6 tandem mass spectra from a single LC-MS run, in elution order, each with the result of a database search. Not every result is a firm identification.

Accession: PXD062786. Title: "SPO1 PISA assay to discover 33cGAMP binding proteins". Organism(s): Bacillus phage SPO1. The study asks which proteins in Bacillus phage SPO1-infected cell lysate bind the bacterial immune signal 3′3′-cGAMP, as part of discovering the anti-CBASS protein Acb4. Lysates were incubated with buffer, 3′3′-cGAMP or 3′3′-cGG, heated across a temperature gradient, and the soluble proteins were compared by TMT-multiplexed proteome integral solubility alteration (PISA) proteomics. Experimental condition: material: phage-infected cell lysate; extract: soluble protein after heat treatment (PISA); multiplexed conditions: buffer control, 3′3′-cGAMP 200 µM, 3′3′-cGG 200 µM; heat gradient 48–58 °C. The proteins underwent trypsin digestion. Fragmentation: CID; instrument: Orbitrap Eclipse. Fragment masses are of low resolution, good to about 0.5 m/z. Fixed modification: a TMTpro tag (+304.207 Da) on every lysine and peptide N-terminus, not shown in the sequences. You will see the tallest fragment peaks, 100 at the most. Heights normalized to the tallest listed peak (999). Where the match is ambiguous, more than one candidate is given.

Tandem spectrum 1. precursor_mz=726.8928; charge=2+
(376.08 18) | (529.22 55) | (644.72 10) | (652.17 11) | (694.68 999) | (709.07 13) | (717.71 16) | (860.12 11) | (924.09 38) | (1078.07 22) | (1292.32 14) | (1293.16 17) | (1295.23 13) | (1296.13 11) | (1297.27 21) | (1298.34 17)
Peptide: TQM(+15.99)QDIIAGR (60%)
Fragment matches: {"529.22": "y5", "924.09": "b5"}

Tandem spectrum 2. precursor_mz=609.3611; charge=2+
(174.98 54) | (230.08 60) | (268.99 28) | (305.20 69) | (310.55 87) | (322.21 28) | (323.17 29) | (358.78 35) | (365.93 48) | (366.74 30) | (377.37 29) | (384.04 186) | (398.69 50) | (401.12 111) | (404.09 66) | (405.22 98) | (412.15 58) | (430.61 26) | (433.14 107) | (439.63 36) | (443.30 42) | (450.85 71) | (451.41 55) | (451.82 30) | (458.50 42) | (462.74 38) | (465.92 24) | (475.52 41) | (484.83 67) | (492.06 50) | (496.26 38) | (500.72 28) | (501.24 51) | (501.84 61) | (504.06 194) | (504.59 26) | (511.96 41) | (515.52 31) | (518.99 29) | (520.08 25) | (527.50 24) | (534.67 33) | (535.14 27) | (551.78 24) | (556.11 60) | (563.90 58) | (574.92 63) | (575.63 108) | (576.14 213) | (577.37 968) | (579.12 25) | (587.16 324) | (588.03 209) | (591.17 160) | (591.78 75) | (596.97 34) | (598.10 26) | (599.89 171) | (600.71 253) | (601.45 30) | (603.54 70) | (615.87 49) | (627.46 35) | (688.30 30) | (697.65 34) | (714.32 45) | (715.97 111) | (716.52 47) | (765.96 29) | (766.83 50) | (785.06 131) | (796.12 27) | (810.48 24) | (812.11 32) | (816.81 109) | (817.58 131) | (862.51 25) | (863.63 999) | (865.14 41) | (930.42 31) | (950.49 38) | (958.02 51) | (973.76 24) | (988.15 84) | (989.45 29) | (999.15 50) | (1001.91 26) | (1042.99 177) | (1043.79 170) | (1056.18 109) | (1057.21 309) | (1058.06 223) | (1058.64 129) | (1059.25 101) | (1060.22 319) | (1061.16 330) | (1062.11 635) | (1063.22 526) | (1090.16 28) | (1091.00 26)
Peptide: QAVLTPER (90%)
Molecular formula: C47[13C]7H93N13[15N]2O16; Bonds covered: 4 of 7
Fragment matches: {"504.06": "b2", "384.04": "y3-NH3 or y7-H2O^2+", "817.58": "b5", "785.06": "y7", "401.12": "y3", "433.14": "b1", "405.22": "a1", "174.98": "y1", "714.32": "y6"}

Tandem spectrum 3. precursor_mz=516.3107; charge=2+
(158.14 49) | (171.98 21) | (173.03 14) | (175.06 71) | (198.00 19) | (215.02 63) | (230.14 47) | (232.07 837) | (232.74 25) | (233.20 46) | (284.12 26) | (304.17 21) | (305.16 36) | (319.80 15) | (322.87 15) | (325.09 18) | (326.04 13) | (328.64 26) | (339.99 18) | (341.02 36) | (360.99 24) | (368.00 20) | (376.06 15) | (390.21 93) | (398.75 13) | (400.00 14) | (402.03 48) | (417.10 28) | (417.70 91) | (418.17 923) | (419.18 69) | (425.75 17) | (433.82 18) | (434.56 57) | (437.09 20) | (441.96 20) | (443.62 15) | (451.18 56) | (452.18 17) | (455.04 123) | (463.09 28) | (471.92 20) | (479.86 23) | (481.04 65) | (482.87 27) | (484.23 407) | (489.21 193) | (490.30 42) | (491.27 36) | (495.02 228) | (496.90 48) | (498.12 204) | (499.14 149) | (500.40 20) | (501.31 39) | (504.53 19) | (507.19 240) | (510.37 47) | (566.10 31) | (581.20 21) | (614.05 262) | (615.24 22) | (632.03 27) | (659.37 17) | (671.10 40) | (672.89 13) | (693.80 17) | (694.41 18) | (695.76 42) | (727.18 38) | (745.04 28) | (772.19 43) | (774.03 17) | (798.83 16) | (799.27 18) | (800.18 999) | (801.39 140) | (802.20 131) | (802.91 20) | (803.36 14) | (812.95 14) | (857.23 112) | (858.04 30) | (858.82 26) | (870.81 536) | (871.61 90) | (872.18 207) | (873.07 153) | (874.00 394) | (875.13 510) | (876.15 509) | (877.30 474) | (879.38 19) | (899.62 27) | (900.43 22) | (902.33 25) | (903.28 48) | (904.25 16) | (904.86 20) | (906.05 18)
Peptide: LVPGEGR (85%)
Molecular formula: C39[13C]7H79N11[15N]2O13; Bonds covered: 4 of 6
Fragment matches: {"800.18": "b5", "418.17": "b1 or y4", "232.07": "y2", "614.05": "y6", "507.19": "prec-H2O^2+", "498.12": "y5-NH3", "489.21": "a2", "857.23": "b6", "390.21": "a1", "175.06": "y1", "215.02": "y2-NH3", "858.04": "b6 isotope", "360.99": "y3", "615.24": "y6 isotope"}

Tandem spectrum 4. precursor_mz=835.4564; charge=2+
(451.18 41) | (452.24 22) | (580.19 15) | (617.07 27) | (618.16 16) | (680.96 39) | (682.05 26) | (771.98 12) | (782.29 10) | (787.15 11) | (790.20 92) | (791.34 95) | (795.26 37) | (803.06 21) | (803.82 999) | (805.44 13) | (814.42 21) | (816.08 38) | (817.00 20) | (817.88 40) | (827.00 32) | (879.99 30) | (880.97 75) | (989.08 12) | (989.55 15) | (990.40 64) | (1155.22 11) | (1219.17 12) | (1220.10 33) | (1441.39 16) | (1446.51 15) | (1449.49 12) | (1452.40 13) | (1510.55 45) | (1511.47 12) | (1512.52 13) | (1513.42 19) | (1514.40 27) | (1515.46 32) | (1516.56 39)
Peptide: M(+15.99)NDAQPLEK (90%)
Molecular formula: C59[13C]14H122N14[15N]4O23S; Bonds covered: 4 of 8
Fragment matches: {"790.20": "y4", "451.18": "y1", "680.96": "b3", "879.99": "b5", "580.19": "y2"}

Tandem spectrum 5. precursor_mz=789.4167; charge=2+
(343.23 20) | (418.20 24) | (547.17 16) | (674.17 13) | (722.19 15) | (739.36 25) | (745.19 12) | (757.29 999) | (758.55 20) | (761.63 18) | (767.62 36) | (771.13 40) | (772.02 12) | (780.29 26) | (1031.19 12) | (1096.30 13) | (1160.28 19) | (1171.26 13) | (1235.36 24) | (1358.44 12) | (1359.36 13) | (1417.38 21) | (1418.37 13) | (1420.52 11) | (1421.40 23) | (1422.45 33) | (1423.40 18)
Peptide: IEQM(+15.99)LGNEPAR (90%)
Molecular formula: C60[13C]7H113N17[15N]2O22S; Bonds covered: 3 of 10
Fragment matches: {"780.29": "prec-H2O^2+", "739.36": "y7-NH3", "418.20": "b1", "1235.36": "b8", "343.23": "y3", "547.17": "b2"}

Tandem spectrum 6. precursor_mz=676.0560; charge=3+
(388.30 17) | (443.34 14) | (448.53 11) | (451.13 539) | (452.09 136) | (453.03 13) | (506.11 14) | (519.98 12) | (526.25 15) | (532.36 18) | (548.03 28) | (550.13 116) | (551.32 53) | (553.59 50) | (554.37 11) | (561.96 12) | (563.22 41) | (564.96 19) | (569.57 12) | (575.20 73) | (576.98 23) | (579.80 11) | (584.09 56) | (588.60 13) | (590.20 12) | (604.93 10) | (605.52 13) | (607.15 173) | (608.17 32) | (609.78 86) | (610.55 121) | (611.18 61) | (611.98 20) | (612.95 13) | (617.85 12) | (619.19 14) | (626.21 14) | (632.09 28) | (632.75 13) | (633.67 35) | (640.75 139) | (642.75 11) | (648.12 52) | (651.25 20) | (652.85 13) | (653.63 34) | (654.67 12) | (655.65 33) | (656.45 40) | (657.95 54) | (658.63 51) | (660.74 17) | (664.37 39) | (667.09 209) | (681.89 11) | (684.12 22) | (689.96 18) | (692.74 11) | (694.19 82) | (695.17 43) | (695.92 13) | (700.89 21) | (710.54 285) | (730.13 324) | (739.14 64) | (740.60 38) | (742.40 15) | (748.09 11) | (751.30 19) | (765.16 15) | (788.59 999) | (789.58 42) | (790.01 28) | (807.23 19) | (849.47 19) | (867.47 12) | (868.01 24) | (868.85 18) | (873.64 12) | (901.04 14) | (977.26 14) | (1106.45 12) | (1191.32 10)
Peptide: VSDEELEIISGVK (99%)
Molecular formula: C77[13C]14H154N16[15N]4O30; Bonds covered: 6 of 12
Fragment matches: {"788.59": "b12^2+", "451.13": "y1", "730.13": "b11-H2O^2+", "710.54": "b10^2+ or y10^2+", "667.09": "b9^2+", "607.15": "y3", "452.09": "y1 isotope", "610.55": "b8^2+", "550.13": "y2", "694.19": "y4", "551.32": "y2 isotope", "553.59": "b7^2+", "695.17": "y4 isotope", "608.17": "y3 isotope"}